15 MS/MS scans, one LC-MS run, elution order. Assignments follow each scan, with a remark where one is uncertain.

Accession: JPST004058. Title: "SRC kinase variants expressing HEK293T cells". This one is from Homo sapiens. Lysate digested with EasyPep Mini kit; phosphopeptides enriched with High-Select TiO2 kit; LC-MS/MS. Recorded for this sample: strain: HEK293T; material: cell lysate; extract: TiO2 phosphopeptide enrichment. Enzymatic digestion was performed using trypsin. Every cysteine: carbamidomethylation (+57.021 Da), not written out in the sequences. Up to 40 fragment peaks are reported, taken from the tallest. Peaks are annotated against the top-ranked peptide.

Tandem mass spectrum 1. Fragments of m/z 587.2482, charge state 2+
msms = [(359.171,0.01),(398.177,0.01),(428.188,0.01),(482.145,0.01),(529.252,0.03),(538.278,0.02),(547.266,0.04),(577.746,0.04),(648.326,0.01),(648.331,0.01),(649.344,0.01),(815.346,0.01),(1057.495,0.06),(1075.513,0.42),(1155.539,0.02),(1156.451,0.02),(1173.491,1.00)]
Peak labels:
648.331: y6
359.171: b3 +RSD
428.188: b4-H3PO4
1173.491: precursor
Top hit: RSDS(ph)VSASER, probability 55%
Measured neutral mass: 1172.482 Da

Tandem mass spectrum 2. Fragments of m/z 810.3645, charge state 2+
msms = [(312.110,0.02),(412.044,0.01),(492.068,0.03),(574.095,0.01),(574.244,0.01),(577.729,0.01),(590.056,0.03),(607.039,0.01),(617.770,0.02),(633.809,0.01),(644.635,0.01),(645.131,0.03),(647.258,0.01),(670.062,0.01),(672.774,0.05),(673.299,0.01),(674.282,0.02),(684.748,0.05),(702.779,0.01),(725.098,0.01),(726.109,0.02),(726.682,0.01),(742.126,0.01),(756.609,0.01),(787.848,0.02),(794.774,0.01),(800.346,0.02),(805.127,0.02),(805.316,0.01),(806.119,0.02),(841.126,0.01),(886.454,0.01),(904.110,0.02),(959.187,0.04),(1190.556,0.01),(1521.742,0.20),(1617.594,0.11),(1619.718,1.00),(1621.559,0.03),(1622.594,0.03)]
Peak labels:
1619.718: precursor
Top hit: LSGEHSESST(ph)PRPR, probability 25%; or LSGEHSESS(ph)TPRPR, probability 10%; or LSGEHSES(ph)STPRPR, probability 10%; or LSGEHS(ph)ESSTPRPR, probability 5%
Measured neutral mass: 1618.714 Da

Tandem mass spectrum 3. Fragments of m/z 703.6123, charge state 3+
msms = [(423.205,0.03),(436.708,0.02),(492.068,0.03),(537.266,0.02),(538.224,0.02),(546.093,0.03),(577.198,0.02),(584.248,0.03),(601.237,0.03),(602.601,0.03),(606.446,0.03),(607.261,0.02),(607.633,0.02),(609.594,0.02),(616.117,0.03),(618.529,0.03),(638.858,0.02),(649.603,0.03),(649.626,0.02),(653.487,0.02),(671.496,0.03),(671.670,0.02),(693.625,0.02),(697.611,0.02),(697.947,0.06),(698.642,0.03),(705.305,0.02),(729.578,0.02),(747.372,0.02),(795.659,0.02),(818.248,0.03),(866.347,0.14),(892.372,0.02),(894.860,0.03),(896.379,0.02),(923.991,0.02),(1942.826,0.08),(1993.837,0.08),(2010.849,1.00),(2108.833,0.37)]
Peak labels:
538.224: y11++
866.347: y19++
697.611: precursor-H2O+++
697.947: precursor-NH3+++
2108.833: precursor
Top hit: S(ph)PISSGSGGSHM(ox)SGTSSSSGMK, probability 45%; or S(ph)PISSGSGGSHMSGTSSSSGM(ox)K, probability 10%
Measured neutral mass: 2107.815 Da

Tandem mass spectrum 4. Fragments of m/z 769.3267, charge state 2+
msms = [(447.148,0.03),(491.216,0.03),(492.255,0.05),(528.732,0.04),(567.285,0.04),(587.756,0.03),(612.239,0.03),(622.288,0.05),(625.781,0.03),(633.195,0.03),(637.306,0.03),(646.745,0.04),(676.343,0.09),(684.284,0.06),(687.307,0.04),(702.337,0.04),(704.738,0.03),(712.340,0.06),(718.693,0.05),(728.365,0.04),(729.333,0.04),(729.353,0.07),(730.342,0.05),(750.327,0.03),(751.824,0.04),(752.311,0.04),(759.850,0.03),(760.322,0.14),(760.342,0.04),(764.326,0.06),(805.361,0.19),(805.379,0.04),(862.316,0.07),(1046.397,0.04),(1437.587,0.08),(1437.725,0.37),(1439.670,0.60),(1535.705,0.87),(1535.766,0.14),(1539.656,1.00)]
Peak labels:
492.255: y4
676.343: y6 +PS
528.732: y9++ +GRS(ph)
862.316: b8
1046.397: b10 +PS
491.216: y8-H2O++
764.326: b8-H3PO4
760.322: precursor-H2O++
Top hit: SGSYSGRS(ph)PSPYGR, probability 40%; or SGSYS(ph)GRSPSPYGR, probability 10%; or SGS(ph)YSGRSPSPYGR, probability 5%
Measured neutral mass: 1536.639 Da

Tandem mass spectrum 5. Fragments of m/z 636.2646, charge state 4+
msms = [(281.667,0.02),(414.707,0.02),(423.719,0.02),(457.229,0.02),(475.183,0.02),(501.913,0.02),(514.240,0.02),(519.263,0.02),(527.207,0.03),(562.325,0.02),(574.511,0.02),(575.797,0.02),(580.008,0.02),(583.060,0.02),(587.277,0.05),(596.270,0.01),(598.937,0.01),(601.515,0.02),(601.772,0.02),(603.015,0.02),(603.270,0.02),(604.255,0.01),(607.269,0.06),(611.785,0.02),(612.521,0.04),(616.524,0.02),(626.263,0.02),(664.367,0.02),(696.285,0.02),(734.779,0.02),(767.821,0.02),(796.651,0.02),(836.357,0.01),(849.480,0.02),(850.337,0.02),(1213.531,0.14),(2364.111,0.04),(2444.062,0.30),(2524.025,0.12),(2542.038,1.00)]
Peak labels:
562.325: y4
281.667: y4++
849.480: y7 +SVT
414.707: b6++
2542.038: precursor
Top hit: ERREEQT(ph)DTS(ph)DGESVTHHIR, probability 20%; or ERREEQTDT(ph)S(ph)DGESVTHHIR, probability 10%; or ERREEQT(ph)DT(ph)SDGESVTHHIR, probability 10%; or ERREEQTDTS(ph)DGES(ph)VTHHIR, probability 5%
Measured neutral mass: 2541.029 Da

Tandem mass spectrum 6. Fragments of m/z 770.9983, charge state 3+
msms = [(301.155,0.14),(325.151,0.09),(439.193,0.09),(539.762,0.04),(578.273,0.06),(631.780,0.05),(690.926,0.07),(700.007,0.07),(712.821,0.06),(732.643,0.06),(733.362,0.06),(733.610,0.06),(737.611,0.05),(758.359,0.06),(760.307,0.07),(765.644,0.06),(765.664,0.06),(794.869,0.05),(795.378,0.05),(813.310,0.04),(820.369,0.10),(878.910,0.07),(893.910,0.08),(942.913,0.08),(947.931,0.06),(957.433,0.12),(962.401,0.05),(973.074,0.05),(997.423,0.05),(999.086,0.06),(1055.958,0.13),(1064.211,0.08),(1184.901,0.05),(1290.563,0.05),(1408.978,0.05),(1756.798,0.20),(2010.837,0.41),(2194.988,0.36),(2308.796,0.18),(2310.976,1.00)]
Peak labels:
957.433: y8
794.869: y15++
1756.798: y17 +PA
878.910: y17++
962.401: y18++ +S(ph)
2010.837: y19 +S
301.155: b3 +SNV
997.423: y19-NH3++
2310.976: precursor
Top hit: SNVSS(ph)PATPTASSSSSTT(ph)PTRK, probability 25%; or SNVSS(ph)PATPTASSSSST(ph)TPTRK, probability 5%; or SNVSS(ph)PATPTASSSSS(ph)TTPTRK, probability 5%; or SNVSS(ph)PATPTASSSSSTTPT(ph)RK, probability 5%
Measured neutral mass: 2309.973 Da

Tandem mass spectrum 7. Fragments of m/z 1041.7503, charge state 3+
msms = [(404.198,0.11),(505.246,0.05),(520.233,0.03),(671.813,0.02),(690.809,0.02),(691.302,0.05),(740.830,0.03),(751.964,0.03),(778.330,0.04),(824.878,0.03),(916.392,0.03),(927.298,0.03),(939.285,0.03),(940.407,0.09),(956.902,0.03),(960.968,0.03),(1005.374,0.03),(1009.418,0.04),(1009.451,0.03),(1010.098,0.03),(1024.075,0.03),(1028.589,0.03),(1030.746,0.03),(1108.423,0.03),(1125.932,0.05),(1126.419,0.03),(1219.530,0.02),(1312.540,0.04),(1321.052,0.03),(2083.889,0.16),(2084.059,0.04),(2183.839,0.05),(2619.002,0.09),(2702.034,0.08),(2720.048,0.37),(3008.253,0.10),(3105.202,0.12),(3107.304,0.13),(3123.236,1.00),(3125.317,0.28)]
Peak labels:
404.198: y3 +PCK
505.246: y4 +T
691.302: y6 +DA
778.330: y7 +S
1005.374: y19++
2183.839: y21 +SS
940.407: b10
2619.002: b27
2720.048: b28 +T
1009.418: b11-H2O
916.392: b20-H3PO4++
2702.034: b28-H2O
3123.236: precursor
Top hit: HSSNSSSGPVSSSSATQSS(ph)SSDVDSDATPCK, probability 15%; or HSSNSSSGPVSSSSATQS(ph)SSSDVDSDATPCK, probability 15%; or HSSNSSSGPVSSSSATQSSS(ph)SDVDSDATPCK, probability 10%
Measured neutral mass: 3122.229 Da

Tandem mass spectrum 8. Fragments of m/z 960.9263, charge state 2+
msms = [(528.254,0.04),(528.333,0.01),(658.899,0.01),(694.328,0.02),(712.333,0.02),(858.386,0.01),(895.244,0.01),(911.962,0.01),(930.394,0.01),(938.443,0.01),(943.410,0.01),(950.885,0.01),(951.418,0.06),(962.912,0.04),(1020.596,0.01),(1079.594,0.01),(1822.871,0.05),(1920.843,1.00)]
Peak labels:
528.254: b4
712.333: b6 +PS
694.328: b6-H2O
1920.843: precursor
Top hit: RQQDPSPGS(ph)NLGGGDDLK, probability 45%; or RQQDPS(ph)PGSNLGGGDDLK, probability 15%
Measured neutral mass: 1919.838 Da

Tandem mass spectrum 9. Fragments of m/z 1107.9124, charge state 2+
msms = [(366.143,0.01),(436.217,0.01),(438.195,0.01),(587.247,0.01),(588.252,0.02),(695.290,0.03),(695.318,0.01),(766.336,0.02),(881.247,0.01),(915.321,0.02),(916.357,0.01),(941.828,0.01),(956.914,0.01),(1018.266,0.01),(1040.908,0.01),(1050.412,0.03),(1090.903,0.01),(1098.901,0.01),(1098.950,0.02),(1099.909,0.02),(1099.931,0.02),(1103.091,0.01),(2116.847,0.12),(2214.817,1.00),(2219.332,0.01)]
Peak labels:
436.217: y4
695.290: y7 +SDG
766.336: y8 +A
941.828: y19-NH3++
587.247: b6-H2O
1098.901: precursor-H2O++
2214.817: precursor
Top hit: ESVASMGADS(ph)GDDFASDGSSSR, probability 30%; or ESVAS(ph)MGADSGDDFASDGSSSR, probability 15%; or ES(ph)VASMGADSGDDFASDGSSSR, probability 15%
Measured neutral mass: 2213.810 Da

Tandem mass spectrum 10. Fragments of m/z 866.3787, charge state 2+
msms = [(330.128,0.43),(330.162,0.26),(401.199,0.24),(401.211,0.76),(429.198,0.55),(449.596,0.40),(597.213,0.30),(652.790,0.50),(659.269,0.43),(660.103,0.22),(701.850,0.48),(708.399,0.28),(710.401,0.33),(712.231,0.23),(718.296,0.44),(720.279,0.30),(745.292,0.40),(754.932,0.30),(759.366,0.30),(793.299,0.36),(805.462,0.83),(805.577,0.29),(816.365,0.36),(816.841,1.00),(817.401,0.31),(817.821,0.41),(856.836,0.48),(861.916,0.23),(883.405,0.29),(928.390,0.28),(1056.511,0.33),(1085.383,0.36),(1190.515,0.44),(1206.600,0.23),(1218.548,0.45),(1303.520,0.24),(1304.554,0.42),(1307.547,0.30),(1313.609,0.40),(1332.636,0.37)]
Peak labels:
401.211: y3 +PER
708.399: y6 +PPL
805.462: y7 +P
330.128: b3 +DVD
429.198: b4 +V
401.199: a4
Top hit: DVDVSEDS(ph)PPPLPER, probability 65%; or DVDVS(ph)EDSPPPLPER, probability 25%
Measured neutral mass: 1730.743 Da

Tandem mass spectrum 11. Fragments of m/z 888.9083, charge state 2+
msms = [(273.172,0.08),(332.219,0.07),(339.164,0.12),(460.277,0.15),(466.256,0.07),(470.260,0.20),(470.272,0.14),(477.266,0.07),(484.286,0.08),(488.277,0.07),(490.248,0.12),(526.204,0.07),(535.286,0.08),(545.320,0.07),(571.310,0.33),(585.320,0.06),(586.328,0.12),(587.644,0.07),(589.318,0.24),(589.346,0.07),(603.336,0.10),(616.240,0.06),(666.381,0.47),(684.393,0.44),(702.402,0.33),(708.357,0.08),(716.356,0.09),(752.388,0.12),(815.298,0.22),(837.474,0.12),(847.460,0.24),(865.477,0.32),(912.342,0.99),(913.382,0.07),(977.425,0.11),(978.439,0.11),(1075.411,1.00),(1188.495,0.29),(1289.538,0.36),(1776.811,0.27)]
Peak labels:
526.204: y4
815.298: y7 +SDS
912.342: y8 +P
1075.411: y9 +Y
1188.495: y10 +I
1289.538: y11 +T
488.277: b5
589.318: b6 +T
702.402: b7 +I
865.477: b8 +Y
977.425: y9-H3PO4
470.260: b5-H2O
571.310: b6-H2O
684.393: b7-H2O
847.460: b8-H2O
460.277: a5
837.474: a8
1776.811: precursor
Top hit: VTSSITIYPSDSSS(ph)PR, probability 55%; or VTSSITIYPSDSS(ph)SPR, probability 25%
Measured neutral mass: 1775.802 Da

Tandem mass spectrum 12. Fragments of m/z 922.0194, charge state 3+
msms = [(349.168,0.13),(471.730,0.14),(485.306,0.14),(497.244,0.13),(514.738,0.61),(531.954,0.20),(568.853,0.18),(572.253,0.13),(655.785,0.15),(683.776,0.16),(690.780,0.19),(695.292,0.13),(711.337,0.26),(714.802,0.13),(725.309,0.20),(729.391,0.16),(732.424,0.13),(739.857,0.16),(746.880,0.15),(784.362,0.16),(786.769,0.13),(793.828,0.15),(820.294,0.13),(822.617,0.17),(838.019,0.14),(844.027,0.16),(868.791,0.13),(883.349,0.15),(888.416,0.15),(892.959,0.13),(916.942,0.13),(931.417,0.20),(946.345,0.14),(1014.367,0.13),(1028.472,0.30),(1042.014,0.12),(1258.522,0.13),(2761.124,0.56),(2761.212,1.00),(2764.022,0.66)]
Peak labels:
711.337: y6
931.417: y8 +GY
1028.472: y9 +P
514.738: y9++
572.253: y10++ +D
1258.522: y11 +D
868.791: b14++
2764.022: precursor
Top hit: NLEHLS(ph)S(ph)FSSDEDDPGYSQDAYK, probability 15%; or NLEHLS(ph)SFS(ph)SDEDDPGYSQDAYK, probability 15%; or NLEHLS(ph)SFSS(ph)DEDDPGYSQDAYK, probability 15%; or NLEHLSS(ph)FSS(ph)DEDDPGYSQDAYK, probability 5%
Measured neutral mass: 2763.036 Da

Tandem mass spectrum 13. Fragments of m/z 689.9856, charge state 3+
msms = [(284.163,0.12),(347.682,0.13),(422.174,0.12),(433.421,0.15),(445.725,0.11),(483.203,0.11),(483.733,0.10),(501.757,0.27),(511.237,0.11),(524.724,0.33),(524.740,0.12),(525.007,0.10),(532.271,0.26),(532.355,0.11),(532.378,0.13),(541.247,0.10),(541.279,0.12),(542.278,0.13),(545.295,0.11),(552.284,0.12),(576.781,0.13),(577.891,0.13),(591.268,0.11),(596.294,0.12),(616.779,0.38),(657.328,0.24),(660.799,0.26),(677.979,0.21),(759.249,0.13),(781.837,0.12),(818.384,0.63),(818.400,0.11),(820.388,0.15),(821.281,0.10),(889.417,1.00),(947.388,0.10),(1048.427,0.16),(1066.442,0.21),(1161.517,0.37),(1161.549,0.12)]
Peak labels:
818.384: y6
889.417: y7 +A
501.757: y8++ +I
552.284: y9++ +T
483.203: b9++
1066.442: b10 +T
947.388: b9-H2O
1048.427: b10-H2O
524.724: b10-H2O++
1161.517: b11-H2O
541.279: b11-H3PO4++
616.779: b12-H2O++
660.799: b13-NH3++
657.328: precursor-H3PO4+++
Top hit: AKS(ph)PTPESSTIASY(ph)VTLR, probability 30%; or AKSPT(ph)PESSTIASY(ph)VTLR, probability 25%
Measured neutral mass: 2066.935 Da

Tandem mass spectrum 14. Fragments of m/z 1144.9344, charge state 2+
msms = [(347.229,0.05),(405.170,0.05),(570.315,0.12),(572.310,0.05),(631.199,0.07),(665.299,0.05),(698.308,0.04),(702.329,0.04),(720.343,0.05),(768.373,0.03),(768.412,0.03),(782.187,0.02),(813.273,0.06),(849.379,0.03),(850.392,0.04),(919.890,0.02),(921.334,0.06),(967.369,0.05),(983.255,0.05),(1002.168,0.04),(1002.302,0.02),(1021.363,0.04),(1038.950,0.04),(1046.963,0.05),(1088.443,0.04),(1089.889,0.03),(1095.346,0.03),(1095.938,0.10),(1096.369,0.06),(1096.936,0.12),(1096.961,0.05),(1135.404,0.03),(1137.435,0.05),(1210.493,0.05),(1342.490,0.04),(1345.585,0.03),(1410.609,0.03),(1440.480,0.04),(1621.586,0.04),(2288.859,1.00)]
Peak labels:
347.229: y3 +VTK
720.343: y6 +EDE
849.379: y7 +E
570.315: b5
1440.480: b11
702.329: y6-H2O
1621.586: y13-H3PO4
768.373: b7-H3PO4
1095.938: precursor-H3PO4++
2288.859: precursor
Top hit: DIEVLS(ph)EDT(ph)DYEEDEVTK, probability 70%; or DIEVLSEDT(ph)DY(ph)EEDEVTK, probability 10%; or DIEVLS(ph)EDTDY(ph)EEDEVTK, probability 5%
Measured neutral mass: 2287.854 Da

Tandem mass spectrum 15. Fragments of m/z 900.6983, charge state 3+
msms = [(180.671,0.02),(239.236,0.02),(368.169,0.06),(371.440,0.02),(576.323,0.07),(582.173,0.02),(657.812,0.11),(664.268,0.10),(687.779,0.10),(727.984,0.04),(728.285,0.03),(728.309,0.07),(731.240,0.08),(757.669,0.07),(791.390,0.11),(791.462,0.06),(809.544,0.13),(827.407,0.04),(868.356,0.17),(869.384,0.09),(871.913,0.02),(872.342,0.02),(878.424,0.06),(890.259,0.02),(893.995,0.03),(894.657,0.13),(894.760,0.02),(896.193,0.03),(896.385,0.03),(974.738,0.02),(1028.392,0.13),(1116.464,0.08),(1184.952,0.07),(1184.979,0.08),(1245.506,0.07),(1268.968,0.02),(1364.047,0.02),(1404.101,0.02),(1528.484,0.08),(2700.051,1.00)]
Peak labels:
791.390: y6
878.424: y7 +S
1116.464: y9 +S(ph)A
1245.506: y10 +E
687.779: y11++ +E
1028.392: y16++
1184.979: y19++ +SLL
728.285: b12++
1268.968: b21-NH3++
2700.051: precursor
Top hit: SEDSLLRNS(ph)DEEES(ph)ASESELWK, probability 40%; or SEDS(ph)LLRNSDEEES(ph)ASESELWK, probability 30%; or S(ph)EDSLLRNSDEEES(ph)ASESELWK, probability 15%
Measured neutral mass: 2699.073 Da